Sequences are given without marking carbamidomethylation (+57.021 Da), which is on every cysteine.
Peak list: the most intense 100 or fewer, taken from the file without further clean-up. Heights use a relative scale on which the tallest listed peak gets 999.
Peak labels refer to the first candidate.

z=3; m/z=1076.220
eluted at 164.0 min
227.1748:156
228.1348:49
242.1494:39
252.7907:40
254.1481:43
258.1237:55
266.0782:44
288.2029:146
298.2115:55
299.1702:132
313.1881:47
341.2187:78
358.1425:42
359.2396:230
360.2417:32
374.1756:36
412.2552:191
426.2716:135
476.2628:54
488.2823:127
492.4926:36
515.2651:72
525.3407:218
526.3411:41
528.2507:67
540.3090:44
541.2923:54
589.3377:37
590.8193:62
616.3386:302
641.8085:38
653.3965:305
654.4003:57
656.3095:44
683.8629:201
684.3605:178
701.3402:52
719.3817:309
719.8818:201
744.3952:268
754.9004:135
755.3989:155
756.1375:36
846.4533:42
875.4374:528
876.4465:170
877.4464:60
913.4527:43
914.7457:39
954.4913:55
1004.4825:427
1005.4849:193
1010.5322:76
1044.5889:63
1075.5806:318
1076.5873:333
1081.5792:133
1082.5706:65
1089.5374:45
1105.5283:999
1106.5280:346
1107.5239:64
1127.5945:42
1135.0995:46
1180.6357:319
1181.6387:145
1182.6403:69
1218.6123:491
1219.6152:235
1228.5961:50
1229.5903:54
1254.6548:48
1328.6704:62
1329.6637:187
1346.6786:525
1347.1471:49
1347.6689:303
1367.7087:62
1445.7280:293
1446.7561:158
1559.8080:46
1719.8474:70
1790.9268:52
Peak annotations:
288.2029,y2
359.2396,y3
488.2823,y4
616.3386,y5
744.3952,y6
875.4374,y7
1004.4825,y8
1105.5283,y9
1218.6123,y10
1346.6786,y11
1445.7280,y12
227.1748,b2
298.2115,b3
426.2716,b4
525.3407,b5
653.3965,b6
1010.5322,b9
1081.5792,b10
1180.6357,b11
1328.6704,y11-H2O
228.1348,int(QV)
242.1494,int(QL)
258.1237,int(WA)
299.1702,int(AQV)
313.1881,int(IAQ)
341.2187,int(LVQ)
358.1425,int(PME)
412.2552,int(IAQV)
528.2507,int(PMEAV)
360.2417,y3 M+1
526.3411,b5 M+1
654.4003,b6 M+1
876.4465,y7 M+1
877.4464,y7 M+2
1005.4849,y8 M+1
1106.5280,y9 M+1
1107.5239,y9 M+2
1181.6387,b11 M+1
1182.6403,b11 M+2
1219.6152,y10 M+1
Peptide call: IIAQVQPMEAVWAACLVQLTEMQQEALR 0.99
Modifications: only the fixed ones; Chemical formula: C141H232N38O42S3; Intensity explained: 66%; Backbone bonds with an ion: 19 of 27; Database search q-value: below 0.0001; From protein: Importin-5 (NEMVEDRAFT_v1g235624, A7SKV7); Taxon: Nematostella vectensis; Residues whose order the peaks leave open: P7-E9, W12-L16, L27-R28

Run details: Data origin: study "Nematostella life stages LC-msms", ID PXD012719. Taxonomy: Nematostella vectensis. enzyme=trypsin. Run on Q Exactive, fragmented with HCD.